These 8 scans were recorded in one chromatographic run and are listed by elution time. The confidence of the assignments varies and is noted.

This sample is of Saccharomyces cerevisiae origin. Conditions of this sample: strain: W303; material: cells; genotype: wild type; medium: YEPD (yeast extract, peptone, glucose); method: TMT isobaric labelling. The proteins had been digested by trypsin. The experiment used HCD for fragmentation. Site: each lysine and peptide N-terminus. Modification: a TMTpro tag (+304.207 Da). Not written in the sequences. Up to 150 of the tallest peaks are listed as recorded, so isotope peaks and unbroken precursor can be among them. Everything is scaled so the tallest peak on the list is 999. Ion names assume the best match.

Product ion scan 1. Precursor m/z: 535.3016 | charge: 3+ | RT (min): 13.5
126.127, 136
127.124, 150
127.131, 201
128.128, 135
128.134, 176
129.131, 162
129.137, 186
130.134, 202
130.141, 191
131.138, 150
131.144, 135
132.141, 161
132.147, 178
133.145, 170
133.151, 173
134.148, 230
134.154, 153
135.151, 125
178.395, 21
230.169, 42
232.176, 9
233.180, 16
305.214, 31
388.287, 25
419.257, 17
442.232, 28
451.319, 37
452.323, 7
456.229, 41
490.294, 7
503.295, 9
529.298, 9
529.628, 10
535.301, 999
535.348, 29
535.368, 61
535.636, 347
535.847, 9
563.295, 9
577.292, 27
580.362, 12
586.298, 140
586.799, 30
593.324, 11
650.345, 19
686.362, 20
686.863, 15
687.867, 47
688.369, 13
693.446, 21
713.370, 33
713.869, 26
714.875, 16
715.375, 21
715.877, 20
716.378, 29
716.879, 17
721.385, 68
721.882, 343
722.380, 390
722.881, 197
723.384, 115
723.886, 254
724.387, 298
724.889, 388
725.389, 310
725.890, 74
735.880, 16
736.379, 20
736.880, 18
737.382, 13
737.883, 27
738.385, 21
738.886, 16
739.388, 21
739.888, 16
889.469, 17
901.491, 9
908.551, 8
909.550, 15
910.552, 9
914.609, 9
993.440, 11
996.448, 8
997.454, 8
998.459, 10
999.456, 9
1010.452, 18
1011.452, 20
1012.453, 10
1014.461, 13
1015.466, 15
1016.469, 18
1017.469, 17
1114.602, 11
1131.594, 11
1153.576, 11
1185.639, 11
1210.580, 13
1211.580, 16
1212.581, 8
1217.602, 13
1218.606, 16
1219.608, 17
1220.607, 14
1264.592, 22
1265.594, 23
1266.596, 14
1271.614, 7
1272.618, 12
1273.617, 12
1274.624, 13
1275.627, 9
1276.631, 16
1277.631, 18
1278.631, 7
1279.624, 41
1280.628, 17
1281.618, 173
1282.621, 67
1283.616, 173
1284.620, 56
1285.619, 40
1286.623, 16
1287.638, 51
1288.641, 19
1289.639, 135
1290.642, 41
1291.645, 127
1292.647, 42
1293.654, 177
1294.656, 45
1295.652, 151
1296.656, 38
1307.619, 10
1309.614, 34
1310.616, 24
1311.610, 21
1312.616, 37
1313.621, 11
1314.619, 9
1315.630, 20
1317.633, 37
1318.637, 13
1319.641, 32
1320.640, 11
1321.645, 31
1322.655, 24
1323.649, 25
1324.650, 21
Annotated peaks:
451.319,y1
580.362,y2
693.446,y3
901.491,y5
529.298,y7 2+
1114.602,y8
1185.639,y9
593.324,y9 2+
419.257,b1
490.294,b2
1153.576,b9
529.628,precursor-NH3 3+
535.301,precursor 3+
305.214,intact tag
126.127,reporter
127.124,reporter
127.131,reporter
128.128,reporter
128.134,reporter
129.131,reporter
129.137,reporter
130.134,reporter
130.141,reporter
131.138,reporter
131.144,reporter
132.141,reporter
132.147,reporter
133.145,reporter
133.151,reporter
134.148,reporter
134.154,reporter
135.151,reporter
452.323,y1 isotope
535.636,precursor 3+ isotope
Best match: NAGGVGELEK and a sodium ion in place of a proton (+21.982 Da), position not fixed by the fragments
Est. probability: 0.40
Observed mass: 1602.883 Da

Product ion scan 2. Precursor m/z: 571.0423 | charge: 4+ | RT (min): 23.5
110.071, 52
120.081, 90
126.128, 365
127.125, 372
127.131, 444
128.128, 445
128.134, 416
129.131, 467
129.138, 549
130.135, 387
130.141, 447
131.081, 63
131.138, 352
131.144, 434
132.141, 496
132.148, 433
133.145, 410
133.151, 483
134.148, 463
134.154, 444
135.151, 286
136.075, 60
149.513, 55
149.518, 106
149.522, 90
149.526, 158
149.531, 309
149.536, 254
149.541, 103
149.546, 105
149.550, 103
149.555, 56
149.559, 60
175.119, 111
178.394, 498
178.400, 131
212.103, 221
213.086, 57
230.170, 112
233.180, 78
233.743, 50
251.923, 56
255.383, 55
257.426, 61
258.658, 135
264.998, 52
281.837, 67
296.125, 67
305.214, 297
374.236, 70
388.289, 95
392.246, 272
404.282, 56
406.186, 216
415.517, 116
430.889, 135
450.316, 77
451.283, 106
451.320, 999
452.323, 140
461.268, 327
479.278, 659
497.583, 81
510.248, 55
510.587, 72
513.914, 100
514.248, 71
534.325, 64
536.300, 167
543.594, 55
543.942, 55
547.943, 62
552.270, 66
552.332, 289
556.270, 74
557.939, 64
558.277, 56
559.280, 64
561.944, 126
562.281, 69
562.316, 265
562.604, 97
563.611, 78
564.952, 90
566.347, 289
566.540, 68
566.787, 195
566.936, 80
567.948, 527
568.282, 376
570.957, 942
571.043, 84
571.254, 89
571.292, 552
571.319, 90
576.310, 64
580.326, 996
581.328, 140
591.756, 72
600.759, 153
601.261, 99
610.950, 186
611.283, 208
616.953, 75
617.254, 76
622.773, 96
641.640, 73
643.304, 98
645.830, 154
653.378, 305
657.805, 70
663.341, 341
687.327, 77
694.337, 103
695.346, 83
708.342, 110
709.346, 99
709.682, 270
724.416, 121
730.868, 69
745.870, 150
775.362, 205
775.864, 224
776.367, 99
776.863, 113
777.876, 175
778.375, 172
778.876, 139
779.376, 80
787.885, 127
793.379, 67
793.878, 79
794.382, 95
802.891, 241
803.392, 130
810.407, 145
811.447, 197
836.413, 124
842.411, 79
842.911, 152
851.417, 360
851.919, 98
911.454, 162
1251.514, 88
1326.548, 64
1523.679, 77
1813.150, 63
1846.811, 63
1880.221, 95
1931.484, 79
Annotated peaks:
451.320,y1
566.347,y2
653.378,y3
724.416,y4
811.447,y5
745.870,y11 2+
802.891,y12 2+
851.417,y13 2+
392.246,b1
479.278,b2
580.326,b3
794.382,y12-NH3 2+
842.411,y13-H2O 2+
842.911,y13-NH3 2+
461.268,b2-H2O
562.316,b3-H2O
451.283,a2
552.332,a3
566.540,precursor-H2O 4+
566.787,precursor-NH3 4+
571.043,precursor 4+
305.214,intact tag
126.128,reporter
127.125,reporter
127.131,reporter
128.128,reporter
128.134,reporter
129.131,reporter
129.138,reporter
130.135,reporter
130.141,reporter
131.138,reporter
131.144,reporter
132.141,reporter
132.148,reporter
133.145,reporter
133.151,reporter
134.148,reporter
134.154,reporter
135.151,reporter
452.323,y1 isotope
581.328,b3 isotope
803.392,y12 2+ isotope
851.919,y13 2+ isotope
Best match: SSTPNAESQLLSASDK, carrying a calcium ion in place of two protons (+37.947 Da) at an undetermined site
Est. probability: 0.90
Observed mass: 2280.140 Da

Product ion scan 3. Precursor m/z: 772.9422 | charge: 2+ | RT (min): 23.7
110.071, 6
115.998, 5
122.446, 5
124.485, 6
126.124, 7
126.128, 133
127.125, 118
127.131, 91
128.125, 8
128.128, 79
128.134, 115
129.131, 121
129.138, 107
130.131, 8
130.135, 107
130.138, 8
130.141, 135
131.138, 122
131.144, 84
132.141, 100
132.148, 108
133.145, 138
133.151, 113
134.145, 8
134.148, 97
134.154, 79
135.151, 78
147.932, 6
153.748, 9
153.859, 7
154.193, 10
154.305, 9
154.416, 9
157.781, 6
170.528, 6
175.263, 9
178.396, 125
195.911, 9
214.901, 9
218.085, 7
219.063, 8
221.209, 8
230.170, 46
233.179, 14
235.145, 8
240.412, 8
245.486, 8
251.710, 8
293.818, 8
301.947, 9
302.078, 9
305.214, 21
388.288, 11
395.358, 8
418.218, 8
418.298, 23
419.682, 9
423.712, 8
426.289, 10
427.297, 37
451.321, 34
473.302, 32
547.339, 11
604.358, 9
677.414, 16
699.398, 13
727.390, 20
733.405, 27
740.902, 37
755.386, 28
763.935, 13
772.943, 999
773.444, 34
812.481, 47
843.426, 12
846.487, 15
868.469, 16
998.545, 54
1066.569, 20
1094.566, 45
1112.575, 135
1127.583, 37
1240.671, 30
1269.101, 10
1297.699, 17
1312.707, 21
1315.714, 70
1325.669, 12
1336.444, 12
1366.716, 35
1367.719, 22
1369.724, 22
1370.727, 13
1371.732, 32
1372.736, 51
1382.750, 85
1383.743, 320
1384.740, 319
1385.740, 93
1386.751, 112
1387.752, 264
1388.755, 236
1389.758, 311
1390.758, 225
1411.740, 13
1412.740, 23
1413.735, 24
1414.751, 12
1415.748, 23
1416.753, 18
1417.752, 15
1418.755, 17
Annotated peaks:
451.321,y1
699.398,y3
812.481,y4
998.545,y6
1127.583,y7
418.298,b1
547.339,b2
604.358,b3
733.405,b4
846.487,b5
1094.566,b7
1066.569,a7
763.935,precursor-H2O 2+
772.943,precursor 2+
305.214,intact tag
126.124,reporter
126.128,reporter
127.125,reporter
127.131,reporter
128.125,reporter
128.128,reporter
128.134,reporter
129.131,reporter
129.138,reporter
130.131,reporter
130.135,reporter
130.138,reporter
130.141,reporter
131.138,reporter
131.144,reporter
132.141,reporter
132.148,reporter
133.145,reporter
133.151,reporter
134.145,reporter
134.148,reporter
134.154,reporter
135.151,reporter
773.444,precursor 2+ isotope
Best match: LEGEIPEK plus a sodium ion in place of a proton (+21.982 Da), site not determined
Est. probability: 0.40
Observed mass: 1543.870 Da

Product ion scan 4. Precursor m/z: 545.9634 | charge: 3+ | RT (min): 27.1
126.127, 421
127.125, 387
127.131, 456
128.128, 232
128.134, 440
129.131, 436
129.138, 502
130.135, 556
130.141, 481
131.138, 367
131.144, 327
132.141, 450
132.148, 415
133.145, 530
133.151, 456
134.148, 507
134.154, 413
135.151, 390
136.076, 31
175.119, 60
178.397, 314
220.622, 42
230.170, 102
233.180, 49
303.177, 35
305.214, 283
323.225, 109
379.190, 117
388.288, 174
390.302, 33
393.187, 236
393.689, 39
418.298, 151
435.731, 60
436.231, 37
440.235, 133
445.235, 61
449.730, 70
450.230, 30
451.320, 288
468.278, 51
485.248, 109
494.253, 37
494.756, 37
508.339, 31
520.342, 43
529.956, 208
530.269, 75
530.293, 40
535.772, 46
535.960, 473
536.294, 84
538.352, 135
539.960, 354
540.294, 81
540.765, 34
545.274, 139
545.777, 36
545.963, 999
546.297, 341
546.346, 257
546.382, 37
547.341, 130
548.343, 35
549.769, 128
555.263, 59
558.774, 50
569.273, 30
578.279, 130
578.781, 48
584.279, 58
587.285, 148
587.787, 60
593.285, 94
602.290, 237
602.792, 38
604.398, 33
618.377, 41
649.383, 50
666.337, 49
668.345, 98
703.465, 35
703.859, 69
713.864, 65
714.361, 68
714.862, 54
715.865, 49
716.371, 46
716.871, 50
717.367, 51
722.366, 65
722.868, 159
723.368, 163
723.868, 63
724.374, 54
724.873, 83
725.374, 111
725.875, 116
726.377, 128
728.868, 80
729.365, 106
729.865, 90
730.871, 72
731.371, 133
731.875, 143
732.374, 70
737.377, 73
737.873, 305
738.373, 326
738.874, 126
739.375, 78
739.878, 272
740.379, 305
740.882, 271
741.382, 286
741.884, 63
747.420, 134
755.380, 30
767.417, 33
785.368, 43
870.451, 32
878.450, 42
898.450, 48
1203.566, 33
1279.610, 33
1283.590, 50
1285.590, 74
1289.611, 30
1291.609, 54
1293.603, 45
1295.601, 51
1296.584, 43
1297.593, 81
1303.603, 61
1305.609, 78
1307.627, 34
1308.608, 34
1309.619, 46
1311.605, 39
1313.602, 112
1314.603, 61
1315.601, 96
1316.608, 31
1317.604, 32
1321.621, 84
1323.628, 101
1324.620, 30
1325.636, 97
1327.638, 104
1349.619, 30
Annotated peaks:
451.320,y1
538.352,y2
418.298,b1
618.377,b3
785.368,b4
898.450,b5
520.342,y2-H2O
649.383,y3-H2O
390.302,a1
870.451,a5
539.960,precursor-H2O 3+
545.963,precursor 3+
305.214,intact tag
126.127,reporter
127.125,reporter
127.131,reporter
128.128,reporter
128.134,reporter
129.131,reporter
129.138,reporter
130.135,reporter
130.141,reporter
131.138,reporter
131.144,reporter
132.141,reporter
132.148,reporter
133.145,reporter
133.151,reporter
134.148,reporter
134.154,reporter
135.151,reporter
540.294,precursor-H2O 3+ isotope
546.297,precursor 3+ isotope
Best match: LEAELAESK with a calcium ion in place of two protons (+37.947 Da) (unlocalised)
Est. probability: 0.40
Observed mass: 1634.868 Da

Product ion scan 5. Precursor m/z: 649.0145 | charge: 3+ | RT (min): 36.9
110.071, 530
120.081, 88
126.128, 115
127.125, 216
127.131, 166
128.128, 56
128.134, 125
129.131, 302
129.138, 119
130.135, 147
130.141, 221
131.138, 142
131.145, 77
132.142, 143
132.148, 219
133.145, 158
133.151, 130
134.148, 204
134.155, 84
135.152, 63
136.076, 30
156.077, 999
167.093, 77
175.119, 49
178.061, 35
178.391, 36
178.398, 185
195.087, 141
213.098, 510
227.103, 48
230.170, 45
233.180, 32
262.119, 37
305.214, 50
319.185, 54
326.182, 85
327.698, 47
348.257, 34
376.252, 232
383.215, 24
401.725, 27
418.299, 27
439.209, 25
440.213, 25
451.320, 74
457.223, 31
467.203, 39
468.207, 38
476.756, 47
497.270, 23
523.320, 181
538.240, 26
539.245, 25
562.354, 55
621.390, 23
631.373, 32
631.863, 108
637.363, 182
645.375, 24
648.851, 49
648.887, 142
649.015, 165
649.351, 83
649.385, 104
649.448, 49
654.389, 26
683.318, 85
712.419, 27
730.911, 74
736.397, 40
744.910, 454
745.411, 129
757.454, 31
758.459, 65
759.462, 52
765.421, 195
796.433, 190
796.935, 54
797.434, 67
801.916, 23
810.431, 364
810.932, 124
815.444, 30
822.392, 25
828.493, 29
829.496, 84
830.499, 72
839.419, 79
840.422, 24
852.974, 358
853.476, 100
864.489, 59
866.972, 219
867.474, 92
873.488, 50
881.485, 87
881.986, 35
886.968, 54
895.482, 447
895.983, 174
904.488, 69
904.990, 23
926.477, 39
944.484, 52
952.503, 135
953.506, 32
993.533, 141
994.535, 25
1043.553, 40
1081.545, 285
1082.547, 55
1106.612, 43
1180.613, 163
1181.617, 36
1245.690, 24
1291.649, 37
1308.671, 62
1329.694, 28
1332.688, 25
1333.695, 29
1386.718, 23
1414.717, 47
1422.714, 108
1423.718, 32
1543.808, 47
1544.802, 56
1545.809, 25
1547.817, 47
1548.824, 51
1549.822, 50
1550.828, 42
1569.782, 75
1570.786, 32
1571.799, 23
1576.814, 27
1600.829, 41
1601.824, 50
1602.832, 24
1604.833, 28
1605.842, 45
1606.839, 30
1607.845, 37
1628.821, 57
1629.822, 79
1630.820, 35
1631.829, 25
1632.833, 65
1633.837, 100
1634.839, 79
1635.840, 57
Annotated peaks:
156.077,y1
213.098,y2
326.182,y3
457.223,y4
683.318,y6
839.419,y7
952.503,y8
476.756,y8 2+
1081.545,y9
1180.613,y10
1308.671,y11
1422.714,y12
1569.782,y13
376.252,b1
523.320,b2
637.363,b3
765.421,b4
864.489,b5
993.533,b6
1106.612,b7
631.863,b8 2+
744.910,b10 2+
810.431,b11 2+
866.972,b12 2+
895.482,b13 2+
195.087,y2-H2O
439.209,y4-H2O
822.392,y7-NH3
1291.649,y11-NH3
1245.690,b8-NH3
736.397,b10-NH3 2+
801.916,b11-NH3 2+
886.968,b13-NH3 2+
348.257,a1
649.015,precursor 3+
227.103,PE internal
262.119,FN internal
110.071,H immonium
120.081,F immonium
305.214,intact tag
126.128,reporter
127.125,reporter
127.131,reporter
128.128,reporter
128.134,reporter
129.131,reporter
129.138,reporter
130.135,reporter
130.141,reporter
131.138,reporter
131.145,reporter
132.142,reporter
132.148,reporter
133.145,reporter
133.151,reporter
134.148,reporter
134.155,reporter
135.152,reporter
649.351,precursor 3+ isotope
745.411,b10 2+ isotope
810.932,b11 2+ isotope
840.422,y7 isotope
867.474,b12 2+ isotope
895.983,b13 2+ isotope
953.506,y8 isotope
994.535,b6 isotope
1082.547,y9 isotope
1181.617,y10 isotope
1423.718,y12 isotope
1570.786,y13 isotope
1571.799,y13 2nd isotope
Best match: AFNQVEIRPEMLGH
Est. probability: 0.99
Mods: only the fixed ones; Observed mass: 1944.022 Da; Specificity: one end was not made by the enzyme

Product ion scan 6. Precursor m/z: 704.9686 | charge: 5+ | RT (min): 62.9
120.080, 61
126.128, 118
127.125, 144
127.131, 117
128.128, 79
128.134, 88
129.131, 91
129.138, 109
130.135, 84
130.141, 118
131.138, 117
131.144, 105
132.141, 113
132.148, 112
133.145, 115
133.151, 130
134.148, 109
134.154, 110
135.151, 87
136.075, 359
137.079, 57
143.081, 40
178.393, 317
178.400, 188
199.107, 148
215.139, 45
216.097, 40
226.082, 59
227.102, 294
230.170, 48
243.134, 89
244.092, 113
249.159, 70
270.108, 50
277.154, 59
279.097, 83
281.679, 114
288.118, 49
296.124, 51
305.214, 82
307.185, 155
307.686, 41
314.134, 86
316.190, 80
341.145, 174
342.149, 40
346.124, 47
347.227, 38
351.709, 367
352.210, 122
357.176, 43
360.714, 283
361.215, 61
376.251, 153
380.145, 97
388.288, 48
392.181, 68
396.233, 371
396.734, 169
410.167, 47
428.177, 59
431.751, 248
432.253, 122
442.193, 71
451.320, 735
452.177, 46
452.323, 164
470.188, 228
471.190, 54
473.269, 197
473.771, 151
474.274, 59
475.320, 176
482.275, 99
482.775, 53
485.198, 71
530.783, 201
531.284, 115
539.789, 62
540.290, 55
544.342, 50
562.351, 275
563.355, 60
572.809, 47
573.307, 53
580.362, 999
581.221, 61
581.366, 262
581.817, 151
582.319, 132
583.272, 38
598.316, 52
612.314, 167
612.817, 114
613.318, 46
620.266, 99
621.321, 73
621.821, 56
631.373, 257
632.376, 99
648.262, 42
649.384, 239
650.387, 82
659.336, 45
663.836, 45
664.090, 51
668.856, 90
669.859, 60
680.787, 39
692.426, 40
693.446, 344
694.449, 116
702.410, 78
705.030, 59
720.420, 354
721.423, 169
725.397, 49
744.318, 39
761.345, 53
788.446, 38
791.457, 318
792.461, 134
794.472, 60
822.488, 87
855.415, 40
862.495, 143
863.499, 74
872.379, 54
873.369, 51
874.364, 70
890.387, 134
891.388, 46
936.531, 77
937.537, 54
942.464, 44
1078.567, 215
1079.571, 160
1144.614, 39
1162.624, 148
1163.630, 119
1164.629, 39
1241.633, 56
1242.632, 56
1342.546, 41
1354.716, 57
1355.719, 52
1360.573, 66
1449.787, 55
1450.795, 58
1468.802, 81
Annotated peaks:
451.320,y1
580.362,y2
693.446,y3
347.227,y3 2+
822.488,y4
936.531,y5
1162.624,y7
581.817,y7 2+
376.251,b1
475.320,b2
562.351,b3
649.384,b4
720.420,b5
791.457,b6
862.495,b7
1078.567,b9
1241.633,b10
1354.716,b11
281.679,y2-H2O 2+
1144.614,y7-H2O
572.809,y7-H2O 2+
573.307,y7-NH3 2+
544.342,b3-H2O
631.373,b4-H2O
702.410,b5-H2O
1449.787,b12-H2O
692.426,a5
143.081,AA internal
199.107,PE-CO internal
215.139,LE-CO internal
216.097,EN-CO internal
226.082,EN-H2O internal
227.102,PE internal
243.134,LE internal
244.092,EN internal
249.159,YL-CO internal
270.108,ATD-H2O internal
277.154,YL internal
279.097,DY internal
288.118,ATD internal
296.124,PES-H2O internal
314.134,PES internal
341.145,PEN internal
357.176,NEL internal
380.145,TDY internal
392.181,DYL internal
428.177,PESN internal
470.188,EPEN internal
485.198,PESNG internal
583.272,PENEL internal
648.262,PESNGY internal
136.075,Y immonium
305.214,intact tag
126.128,reporter
127.125,reporter
127.131,reporter
128.128,reporter
128.134,reporter
129.131,reporter
129.138,reporter
130.135,reporter
130.141,reporter
131.138,reporter
131.144,reporter
132.141,reporter
132.148,reporter
133.145,reporter
133.151,reporter
134.148,reporter
134.154,reporter
135.151,reporter
137.079,Y immonium isotope
342.149,PEN internal isotope
452.323,y1 isotope
471.190,EPEN internal isotope
563.355,b3 isotope
581.366,y2 isotope
582.319,y7 2+ isotope
632.376,b4-H2O isotope
650.387,b4 isotope
694.449,y3 isotope
721.423,b5 isotope
792.461,b6 isotope
863.499,b7 isotope
937.537,y5 isotope
1079.571,b9 isotope
1163.630,y7 isotope
1164.629,y7 2nd isotope
1242.632,b10 isotope
1355.719,b11 isotope
1450.795,b12-H2O isotope
Best match: AVSSAAATDYLLPESNGYLEPENELEK isolated at M+2
Est. probability: 0.95
Mods: only the fixed ones; Observed mass: 3519.807 Da (M+2 peak)

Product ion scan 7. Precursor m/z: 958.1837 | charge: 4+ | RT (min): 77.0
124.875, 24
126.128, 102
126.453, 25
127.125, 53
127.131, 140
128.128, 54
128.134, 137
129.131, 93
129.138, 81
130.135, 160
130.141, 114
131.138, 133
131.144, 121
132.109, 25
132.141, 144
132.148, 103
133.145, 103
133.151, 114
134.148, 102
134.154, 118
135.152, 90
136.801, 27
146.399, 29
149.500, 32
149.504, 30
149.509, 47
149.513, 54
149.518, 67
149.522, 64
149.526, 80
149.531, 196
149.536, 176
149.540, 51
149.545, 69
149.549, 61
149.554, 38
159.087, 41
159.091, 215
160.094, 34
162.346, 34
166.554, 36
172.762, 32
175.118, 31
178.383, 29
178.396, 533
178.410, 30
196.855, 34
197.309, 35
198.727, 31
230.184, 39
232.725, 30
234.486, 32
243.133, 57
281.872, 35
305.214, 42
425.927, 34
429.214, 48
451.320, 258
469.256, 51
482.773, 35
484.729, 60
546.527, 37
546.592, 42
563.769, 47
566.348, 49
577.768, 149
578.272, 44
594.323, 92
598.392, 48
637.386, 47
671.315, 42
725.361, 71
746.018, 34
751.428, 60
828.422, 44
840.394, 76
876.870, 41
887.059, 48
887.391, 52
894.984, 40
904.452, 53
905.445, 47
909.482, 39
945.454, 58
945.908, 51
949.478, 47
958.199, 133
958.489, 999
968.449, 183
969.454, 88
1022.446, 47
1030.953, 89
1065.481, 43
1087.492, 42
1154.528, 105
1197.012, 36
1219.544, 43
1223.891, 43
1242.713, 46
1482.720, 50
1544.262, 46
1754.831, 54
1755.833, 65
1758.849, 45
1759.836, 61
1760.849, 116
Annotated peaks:
451.320,y1
566.348,y2
637.386,y3
751.428,y4
945.908,y15 2+
1030.953,y17 2+
1087.492,y18 2+
594.323,b3
725.361,b4
840.394,b5
968.449,b6
1154.528,b7
1022.446,y17-NH3 2+
904.452,b6-CH4SO
429.214,WLE internal
159.091,W immonium
305.214,intact tag
126.128,reporter
127.125,reporter
127.131,reporter
128.128,reporter
128.134,reporter
129.131,reporter
129.138,reporter
130.135,reporter
130.141,reporter
131.138,reporter
131.144,reporter
132.141,reporter
132.148,reporter
133.145,reporter
133.151,reporter
134.148,reporter
134.154,reporter
135.152,reporter
160.094,W immonium isotope
969.454,b6 isotope
Best match: M[Oxidation]AAMDQWLEMEIGITGGEEDGVNNENADK and a calcium ion in place of two protons (+37.947 Da), position not fixed by the fragments
Est. probability: 0.40
Observed mass: 3828.706 Da

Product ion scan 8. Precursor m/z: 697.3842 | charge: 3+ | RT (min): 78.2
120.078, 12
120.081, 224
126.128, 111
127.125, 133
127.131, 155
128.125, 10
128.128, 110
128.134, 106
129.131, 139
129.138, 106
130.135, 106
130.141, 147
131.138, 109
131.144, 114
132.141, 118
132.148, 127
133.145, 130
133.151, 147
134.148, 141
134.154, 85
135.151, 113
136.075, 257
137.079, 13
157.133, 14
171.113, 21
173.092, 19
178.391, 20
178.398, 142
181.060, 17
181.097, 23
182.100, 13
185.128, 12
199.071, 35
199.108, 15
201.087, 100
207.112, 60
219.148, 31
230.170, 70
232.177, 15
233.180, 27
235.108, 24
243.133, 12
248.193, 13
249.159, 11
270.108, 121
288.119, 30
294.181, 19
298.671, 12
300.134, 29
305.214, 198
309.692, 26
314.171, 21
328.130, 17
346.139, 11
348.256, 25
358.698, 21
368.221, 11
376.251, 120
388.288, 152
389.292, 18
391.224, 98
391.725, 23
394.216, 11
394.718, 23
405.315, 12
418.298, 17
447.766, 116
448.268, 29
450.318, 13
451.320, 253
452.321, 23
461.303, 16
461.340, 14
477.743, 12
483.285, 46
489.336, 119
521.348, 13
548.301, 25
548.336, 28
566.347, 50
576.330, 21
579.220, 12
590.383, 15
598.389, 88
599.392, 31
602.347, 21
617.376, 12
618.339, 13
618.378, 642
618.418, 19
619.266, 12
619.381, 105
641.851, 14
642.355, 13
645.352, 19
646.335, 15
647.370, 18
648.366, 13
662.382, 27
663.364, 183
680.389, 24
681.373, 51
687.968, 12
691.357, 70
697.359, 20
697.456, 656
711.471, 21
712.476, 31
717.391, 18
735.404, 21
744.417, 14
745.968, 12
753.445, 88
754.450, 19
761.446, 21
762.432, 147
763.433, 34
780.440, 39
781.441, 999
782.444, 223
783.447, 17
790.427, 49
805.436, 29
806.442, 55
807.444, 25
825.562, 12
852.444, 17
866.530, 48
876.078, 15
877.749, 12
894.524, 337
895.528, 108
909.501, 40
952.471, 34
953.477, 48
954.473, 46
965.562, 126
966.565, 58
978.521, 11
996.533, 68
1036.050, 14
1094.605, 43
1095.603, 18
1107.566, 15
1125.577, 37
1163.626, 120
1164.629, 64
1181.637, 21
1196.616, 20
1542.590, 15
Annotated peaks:
451.320,y1
566.347,y2
663.364,y3
762.432,y4
909.501,y5
996.533,y6
1125.577,y7
1196.616,y8
376.251,b1
489.336,b2
618.378,b3
781.441,b4
894.524,b5
965.562,b6
1094.605,b7
1181.637,b8
548.336,y2-H2O
645.352,y3-H2O
646.335,y3-NH3
744.417,y4-H2O
978.521,y6-H2O
1107.566,y7-H2O
1163.626,b8-H2O
348.256,a1
461.340,a2
590.383,a3
753.445,a4
866.530,a5
157.133,IA-CO internal
173.092,AE-CO internal
185.128,IA internal
201.087,AE internal
207.112,SF-CO internal
235.108,SF internal
243.133,IE internal
270.108,AES-H2O internal
288.119,AES internal
314.171,IAE internal
120.081,F immonium
136.075,Y immonium
305.214,intact tag
126.128,reporter
127.125,reporter
127.131,reporter
128.125,reporter
128.128,reporter
128.134,reporter
129.131,reporter
129.138,reporter
130.135,reporter
130.141,reporter
131.138,reporter
131.144,reporter
132.141,reporter
132.148,reporter
133.145,reporter
133.151,reporter
134.148,reporter
134.154,reporter
135.151,reporter
137.079,Y immonium isotope
452.321,y1 isotope
619.381,b3 isotope
754.450,a4 isotope
763.433,y4 isotope
782.444,b4 isotope
783.447,b4 2nd isotope
895.528,b5 isotope
966.565,b6 isotope
1095.603,b7 isotope
1164.629,b8-H2O isotope
Best match: AIEYIAESFVN[Ammonia-loss]DK
Est. probability: 0.75
Observed mass: 2089.131 Da